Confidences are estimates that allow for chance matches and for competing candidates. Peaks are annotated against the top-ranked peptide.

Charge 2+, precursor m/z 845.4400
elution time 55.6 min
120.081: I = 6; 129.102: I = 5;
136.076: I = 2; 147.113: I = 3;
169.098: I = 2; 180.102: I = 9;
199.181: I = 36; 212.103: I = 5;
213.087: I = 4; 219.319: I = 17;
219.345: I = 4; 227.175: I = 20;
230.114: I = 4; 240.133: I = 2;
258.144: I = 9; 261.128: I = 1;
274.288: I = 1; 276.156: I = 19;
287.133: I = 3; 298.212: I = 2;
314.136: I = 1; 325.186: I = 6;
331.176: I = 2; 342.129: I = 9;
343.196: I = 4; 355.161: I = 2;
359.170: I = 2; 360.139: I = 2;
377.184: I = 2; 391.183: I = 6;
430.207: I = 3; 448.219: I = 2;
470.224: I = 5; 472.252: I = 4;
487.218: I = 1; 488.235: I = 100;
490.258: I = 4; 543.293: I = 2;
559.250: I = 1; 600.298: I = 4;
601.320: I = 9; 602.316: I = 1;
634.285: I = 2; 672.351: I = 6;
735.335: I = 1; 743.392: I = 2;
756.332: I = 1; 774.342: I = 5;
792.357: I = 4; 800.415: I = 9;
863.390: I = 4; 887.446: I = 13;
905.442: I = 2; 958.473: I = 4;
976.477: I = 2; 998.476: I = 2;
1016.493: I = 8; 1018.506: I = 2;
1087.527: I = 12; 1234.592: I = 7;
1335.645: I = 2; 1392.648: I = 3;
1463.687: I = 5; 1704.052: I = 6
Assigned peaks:
120.081 → immonium F
129.102 → y1-H2O
147.113 → y1
199.181 → a2
212.103 → int(AGT-H2O)
213.087 → int(PD)
227.175 → b2
230.114 → int(AGT)
258.144 → y2-H2O
276.156 → y2
287.133 → int(SGAA)
298.212 → b3
342.129 → int(PDE)
343.196 → int(IAGT)
377.184 → int(AGTF)
391.183 → y3
470.224 → y4-H2O
488.235 → y4
601.320 → y5
672.351 → y6
743.392 → y7
800.415 → y8
887.446 → y9
998.476 → y10-H2O
1016.493 → y10
1087.527 → y11
1234.592 → y12
1335.645 → y13
1463.687 → y15
Leading candidate: LIAGTFAESGAAIPDEK - very strong
Mods: none
Molecular formula: C75H120N18O26
Calculated monoisotopic mass: 1688.8621 Da
Precursor mass error: +2.0 ppm
Bond coverage: 15 of 16
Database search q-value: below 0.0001
Observed mass: 1688.865 Da

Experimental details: The analysed material came from Drosophila melanogaster. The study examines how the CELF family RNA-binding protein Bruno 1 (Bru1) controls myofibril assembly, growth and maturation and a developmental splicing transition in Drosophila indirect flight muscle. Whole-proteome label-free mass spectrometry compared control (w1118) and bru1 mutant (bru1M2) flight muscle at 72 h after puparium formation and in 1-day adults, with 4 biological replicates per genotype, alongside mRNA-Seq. Sample details: material: flight muscle. The digesting enzyme was trypsin. Run on Q Exactive HF, fragmented with HCD.